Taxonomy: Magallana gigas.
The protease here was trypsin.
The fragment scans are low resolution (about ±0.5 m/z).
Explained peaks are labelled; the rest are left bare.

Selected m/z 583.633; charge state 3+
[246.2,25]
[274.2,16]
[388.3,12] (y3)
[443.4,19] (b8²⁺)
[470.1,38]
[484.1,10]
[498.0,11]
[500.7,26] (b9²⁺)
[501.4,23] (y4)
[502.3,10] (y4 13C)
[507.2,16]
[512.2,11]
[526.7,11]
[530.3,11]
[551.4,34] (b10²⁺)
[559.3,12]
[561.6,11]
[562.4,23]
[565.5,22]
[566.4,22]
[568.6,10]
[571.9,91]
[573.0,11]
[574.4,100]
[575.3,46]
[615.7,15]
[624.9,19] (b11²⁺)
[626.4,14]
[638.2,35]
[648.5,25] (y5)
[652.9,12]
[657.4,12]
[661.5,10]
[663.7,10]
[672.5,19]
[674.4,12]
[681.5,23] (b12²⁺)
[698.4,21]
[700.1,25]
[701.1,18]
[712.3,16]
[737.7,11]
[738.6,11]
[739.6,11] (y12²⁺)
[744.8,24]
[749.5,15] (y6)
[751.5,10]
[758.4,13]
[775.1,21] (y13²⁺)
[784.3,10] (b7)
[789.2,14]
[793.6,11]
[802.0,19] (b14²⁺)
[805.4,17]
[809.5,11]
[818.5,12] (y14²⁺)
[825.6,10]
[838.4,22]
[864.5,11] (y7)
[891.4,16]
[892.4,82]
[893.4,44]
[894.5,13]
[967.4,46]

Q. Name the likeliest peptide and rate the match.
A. LSAHPDYTDTFLLQK
Assignment confidence: 0.99

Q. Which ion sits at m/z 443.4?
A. The ion b8²⁺ gives the peak at m/z 443.4; it corresponds to the first 8 residues (LSAHPDYT), charge 2+.

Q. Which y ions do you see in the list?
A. y3, y4, y5, y6, y7, y12, y13 and y14.

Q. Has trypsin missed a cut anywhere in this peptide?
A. None present.